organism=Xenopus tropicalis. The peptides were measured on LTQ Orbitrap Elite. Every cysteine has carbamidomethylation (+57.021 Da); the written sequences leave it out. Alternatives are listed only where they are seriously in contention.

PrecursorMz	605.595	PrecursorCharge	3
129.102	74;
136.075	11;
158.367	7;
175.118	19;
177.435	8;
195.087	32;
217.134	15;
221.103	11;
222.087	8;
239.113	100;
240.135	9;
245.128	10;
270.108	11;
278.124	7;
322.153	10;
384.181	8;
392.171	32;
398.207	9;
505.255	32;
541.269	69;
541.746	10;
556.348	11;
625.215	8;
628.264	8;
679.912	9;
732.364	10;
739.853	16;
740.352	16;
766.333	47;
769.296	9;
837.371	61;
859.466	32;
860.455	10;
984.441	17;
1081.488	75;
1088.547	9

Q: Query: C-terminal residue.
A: It is arginine (R).

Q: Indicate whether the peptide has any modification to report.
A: Yes, it has phosphorylation on T3.

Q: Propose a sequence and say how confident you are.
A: THT[Phospho]GEKPFACTICGR
Confidence: 99%

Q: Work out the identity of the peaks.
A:
  175.118 y1
  217.134 PF-28 internal
  221.103 b2-18
  239.113 b2
  245.128 PF internal
  322.153 b3-98
  392.171 y3
  505.255 y4
  739.853 y13-98^2+
  740.352 y13-98^2+ 13C
  766.333 y6
  837.371 y7
  984.441 y8
  1081.488 y9